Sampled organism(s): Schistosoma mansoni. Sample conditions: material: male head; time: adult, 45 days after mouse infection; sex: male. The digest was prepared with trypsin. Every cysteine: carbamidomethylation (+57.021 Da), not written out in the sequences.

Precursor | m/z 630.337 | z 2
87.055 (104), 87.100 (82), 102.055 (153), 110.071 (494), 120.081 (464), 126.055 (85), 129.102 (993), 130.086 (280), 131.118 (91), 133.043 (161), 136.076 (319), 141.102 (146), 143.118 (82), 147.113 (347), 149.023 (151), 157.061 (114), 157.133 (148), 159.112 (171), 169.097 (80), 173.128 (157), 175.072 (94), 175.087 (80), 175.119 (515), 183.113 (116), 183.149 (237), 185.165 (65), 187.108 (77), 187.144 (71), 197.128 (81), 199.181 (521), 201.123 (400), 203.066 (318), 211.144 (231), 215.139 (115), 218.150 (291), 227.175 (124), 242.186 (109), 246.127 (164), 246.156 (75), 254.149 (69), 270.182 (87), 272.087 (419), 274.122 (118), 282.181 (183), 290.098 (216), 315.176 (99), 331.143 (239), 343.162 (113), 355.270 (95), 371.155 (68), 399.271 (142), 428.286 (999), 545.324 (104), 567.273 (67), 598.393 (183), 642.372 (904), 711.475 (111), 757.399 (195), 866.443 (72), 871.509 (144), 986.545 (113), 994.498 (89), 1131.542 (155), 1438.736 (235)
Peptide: SDSVCLGIPLAK, probability 99%
Modifications: only the fixed ones
Formula: C54H94N14O18S
Cleavages seen: 8 of 11
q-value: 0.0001
Protein match: Transmembrane 9 superfamily member (A0A3Q0KRR9)
Organism: Schistosoma mansoni
Precursor neutral mass: 1258.659 Da
Order not fixed by the main ion series: S1-D2, G7-I8, P9-L10
Peak assignments: {"y4+": 428.29, "y1-H2O+": 129.10, "b3-H2O+": 272.09, "y2-NH3+": 201.12, "y1+": 147.11, "b2+": 203.07, "y2+": 218.15, "y1-NH3+": 130.09, "internal-CLG": 331.14, "b3+": 290.10, "y6+": 598.39, "internal-PLA": 282.18, "imm(C(cam))": 133.04, "y8+": 871.51, "y7+": 711.48, "a2+": 175.07, "b4-H2O+": 371.16}